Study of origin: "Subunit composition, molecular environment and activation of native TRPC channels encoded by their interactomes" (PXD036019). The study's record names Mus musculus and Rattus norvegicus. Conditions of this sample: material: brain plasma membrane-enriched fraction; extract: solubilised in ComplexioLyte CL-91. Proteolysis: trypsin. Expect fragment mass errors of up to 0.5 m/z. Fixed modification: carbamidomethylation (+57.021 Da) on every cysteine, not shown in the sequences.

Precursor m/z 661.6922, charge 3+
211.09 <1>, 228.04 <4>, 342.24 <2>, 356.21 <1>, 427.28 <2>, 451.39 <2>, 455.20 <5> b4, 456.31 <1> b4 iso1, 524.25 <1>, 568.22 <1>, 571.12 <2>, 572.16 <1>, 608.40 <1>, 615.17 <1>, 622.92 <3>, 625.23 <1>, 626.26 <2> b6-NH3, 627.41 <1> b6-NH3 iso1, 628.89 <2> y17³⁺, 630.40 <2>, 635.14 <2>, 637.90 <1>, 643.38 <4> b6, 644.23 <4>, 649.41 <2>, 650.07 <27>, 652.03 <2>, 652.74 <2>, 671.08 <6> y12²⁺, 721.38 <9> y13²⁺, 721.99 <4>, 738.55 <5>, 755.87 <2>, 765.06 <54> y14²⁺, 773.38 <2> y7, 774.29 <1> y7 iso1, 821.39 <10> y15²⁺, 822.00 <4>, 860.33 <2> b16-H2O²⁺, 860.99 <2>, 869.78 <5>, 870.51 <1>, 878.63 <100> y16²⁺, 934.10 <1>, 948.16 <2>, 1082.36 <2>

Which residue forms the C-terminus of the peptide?
Residue: arginine (R).

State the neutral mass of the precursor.
The value is 1982.055 Da, the product of (m/z − 1.00728) and 3.

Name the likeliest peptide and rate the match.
{"VQNLSTPTLQKPNQTSAR": "99%"}